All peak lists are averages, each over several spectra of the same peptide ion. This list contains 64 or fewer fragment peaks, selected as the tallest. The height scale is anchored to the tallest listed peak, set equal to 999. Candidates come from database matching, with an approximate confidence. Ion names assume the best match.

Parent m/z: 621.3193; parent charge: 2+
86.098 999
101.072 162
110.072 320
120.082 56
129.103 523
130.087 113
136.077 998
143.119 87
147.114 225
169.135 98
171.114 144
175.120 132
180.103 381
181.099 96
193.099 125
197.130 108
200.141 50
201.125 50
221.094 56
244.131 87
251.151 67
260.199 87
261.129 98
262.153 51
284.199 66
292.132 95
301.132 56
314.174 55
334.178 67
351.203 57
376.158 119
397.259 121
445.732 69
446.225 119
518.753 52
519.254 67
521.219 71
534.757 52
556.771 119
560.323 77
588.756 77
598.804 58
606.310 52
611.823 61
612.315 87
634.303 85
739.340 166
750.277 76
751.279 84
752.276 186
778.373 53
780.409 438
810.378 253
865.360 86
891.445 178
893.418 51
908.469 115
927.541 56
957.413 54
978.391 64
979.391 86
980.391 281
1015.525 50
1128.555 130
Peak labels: 147.114 [y1], 260.199 [y2], 397.259 [y3], 560.323 [y4], 780.409 [y6], 908.469 [y7], 1128.555 [y9], 171.114 [b2], 334.178 [b3], 519.254 [b5], 129.103 [y1-H2O], 130.087 [y1-NH3], 891.445 [y7-NH3], 446.225 [y7-NH3++], 143.119 [a2], 612.315 [parent-H2O++], 193.099 [int GY-CO], 221.094 [int GY], 251.151 [int HL], 292.132 [int YQ], 301.132 [int YH], 521.219 [int GYYH], 86.098 [L/I immonium], 101.072 [Q immonium], 110.072 [H immonium], 136.077 [Y immonium]
Peptide matches:
- LGYQGYYHLK 0.99
Elemental formula: C60H84N14O15 | Theoretical neutral mass: 1240.6241 Da | Matched intensity: 60% | Stretches of unproven order: none

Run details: The sample material stems from Escherichia coli. MS2 fragmentation method: HCD.